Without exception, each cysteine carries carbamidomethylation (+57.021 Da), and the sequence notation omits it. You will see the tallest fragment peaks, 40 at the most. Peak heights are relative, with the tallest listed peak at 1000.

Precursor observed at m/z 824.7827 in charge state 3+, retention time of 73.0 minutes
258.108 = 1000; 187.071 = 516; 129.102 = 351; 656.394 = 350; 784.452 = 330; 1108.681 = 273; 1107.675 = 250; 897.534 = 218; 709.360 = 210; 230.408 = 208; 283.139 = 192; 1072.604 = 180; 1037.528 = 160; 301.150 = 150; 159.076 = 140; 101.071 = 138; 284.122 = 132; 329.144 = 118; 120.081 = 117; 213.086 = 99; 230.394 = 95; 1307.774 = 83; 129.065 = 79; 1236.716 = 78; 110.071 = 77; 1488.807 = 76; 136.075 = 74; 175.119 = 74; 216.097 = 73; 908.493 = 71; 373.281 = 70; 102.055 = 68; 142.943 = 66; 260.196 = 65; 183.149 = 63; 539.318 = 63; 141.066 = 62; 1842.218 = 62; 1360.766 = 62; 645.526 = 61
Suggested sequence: GEAAPGQGQAAVKAEPLLGAPGELLK
Confidence: probable, 90%
Precursor mass error: -4.9 ppm
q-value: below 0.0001
Protein's organism: Homo sapiens
Fragment ions:
258.108 = 1000 b3; 187.071 = 516 b2; 129.102 = 351 y1-H2O; 656.394 = 350 y6; 784.452 = 330 y8; 1108.681 = 273 y11 M+1; 1107.675 = 250 y11; 897.534 = 218 y9; 709.360 = 210 none; 230.408 = 208 none; 283.139 = 192 int(PGQ); 1072.604 = 180 y22++; 1037.528 = 160 none; 301.150 = 150 a4; 159.076 = 140 a2; 101.071 = 138 imm(Q); 284.122 = 132 int(PGE); 329.144 = 118 b4; 120.081 = 117 none; 213.086 = 99 none; 230.394 = 95 none; 1307.774 = 83 none; 129.065 = 79 int(GA); 1236.716 = 78 y12; 110.071 = 77 none; 1488.807 = 76 none; 136.075 = 74 none; 175.119 = 74 none; 216.097 = 73 none; 908.493 = 71 none; 373.281 = 70 y3; 102.055 = 68 imm(E); 142.943 = 66 none; 260.196 = 65 y2; 183.149 = 63 none; 539.318 = 63 none; 141.066 = 62 none; 1842.218 = 62 none; 1360.766 = 62 none; 645.526 = 61 none

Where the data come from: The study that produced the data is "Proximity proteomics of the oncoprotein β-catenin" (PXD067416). The sample was obtained from Homo sapiens. Recorded for this sample: strain: HEK293T; material: cells, streptavidin pull-down of biotinylated proteins; treatment: biotin; dose: 500 µM biotin; time: 3 h biotin labelling; medium: DMEM with 10% fetal bovine serum. Proteins were cut into peptides with trypsin. MS instrument: LTQ Orbitrap Velos | fragmentation: HCD.